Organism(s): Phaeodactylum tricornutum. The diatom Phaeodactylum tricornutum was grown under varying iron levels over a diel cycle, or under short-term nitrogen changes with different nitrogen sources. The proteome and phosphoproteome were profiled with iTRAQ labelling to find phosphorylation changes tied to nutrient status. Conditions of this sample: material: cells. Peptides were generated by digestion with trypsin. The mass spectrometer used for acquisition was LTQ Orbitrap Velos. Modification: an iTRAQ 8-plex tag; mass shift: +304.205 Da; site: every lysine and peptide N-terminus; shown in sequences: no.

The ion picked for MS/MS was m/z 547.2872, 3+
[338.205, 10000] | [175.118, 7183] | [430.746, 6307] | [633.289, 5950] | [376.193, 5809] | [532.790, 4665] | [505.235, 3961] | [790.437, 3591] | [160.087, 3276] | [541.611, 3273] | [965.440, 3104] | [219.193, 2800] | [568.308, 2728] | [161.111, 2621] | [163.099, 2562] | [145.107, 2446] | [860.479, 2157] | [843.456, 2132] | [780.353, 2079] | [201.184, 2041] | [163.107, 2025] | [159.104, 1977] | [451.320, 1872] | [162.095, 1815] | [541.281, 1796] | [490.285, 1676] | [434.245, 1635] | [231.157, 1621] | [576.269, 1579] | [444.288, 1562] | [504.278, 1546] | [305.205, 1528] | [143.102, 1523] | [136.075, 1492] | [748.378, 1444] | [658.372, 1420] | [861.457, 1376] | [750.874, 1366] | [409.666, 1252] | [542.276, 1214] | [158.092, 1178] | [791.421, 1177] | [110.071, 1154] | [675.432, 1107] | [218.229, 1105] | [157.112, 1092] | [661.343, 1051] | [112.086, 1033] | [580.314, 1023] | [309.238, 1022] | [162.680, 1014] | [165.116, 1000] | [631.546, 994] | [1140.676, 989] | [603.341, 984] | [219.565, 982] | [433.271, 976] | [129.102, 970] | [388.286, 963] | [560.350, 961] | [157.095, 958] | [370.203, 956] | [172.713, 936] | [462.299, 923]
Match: RVDANFGAEGGSR
Conf.: 0.99
PTMs: only the fixed ones
Molecular formula: C61[13C]7H110N23[15N]O23
Bond coverage: 9 of 12
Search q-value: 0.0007
Neutral mass: 1638.840 Da
Ions assigned: 175.118: y1, 160.087: y3^2+, 376.193: y4, 505.235: y5, 576.269: y6, 633.289: y7, 780.353: y8, 965.440: y10, 231.157: b1^2+, 338.205: b3^2+, 860.479: b5, 430.746: b5^2+, 504.278: b6^2+, 532.790: b7^2+, 568.308: b8^2+, 661.343: b10^2+, 158.092: y1-17, 658.372: b3-17, 843.456: b5-17, 541.281: parent-18^3+, 541.611: parent-17^3+, 112.086: immonium R-17